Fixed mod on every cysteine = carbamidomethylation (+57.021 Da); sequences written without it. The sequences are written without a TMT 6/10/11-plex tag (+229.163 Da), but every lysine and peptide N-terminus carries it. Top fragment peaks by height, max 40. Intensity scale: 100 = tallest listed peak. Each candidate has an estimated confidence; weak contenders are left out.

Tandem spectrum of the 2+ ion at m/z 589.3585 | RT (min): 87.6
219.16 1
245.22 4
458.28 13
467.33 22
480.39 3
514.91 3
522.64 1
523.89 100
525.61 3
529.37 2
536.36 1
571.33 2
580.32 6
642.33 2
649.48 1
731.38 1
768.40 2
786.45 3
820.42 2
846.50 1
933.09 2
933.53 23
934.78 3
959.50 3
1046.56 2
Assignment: AVEIGSFLL
Probability: 99%
Modifications: only the fixed ones | Molecular formula: C53[13C]4H93N10[15N]O15 | Calculated mass: 1176.6957 Da | Precursor mass error: +5.7 ppm | Share of listed intensity explained: 18% | Bonds covered: 3 of 8 | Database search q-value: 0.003 | Protein's organism: Escherichia coli | Termini: one end was not made by the enzyme | Residues the ladder does not order: A1-E3, I4-S6
Assigned peaks: b7 (933.53), precursor-H2O++ (580.32), y2 (245.22), b6 (786.45), b3 (529.37)

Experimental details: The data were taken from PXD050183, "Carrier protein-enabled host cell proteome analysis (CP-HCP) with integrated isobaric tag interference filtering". Taxon: Escherichia coli. The sample: strain: DH5-alpha; material: cell lysate digest; medium: LB broth. Digestion was done with trypsin. Acquisition details: instrument Orbitrap Fusion, fragmentation CID. The fragment scans are low resolution (about ±0.5 m/z).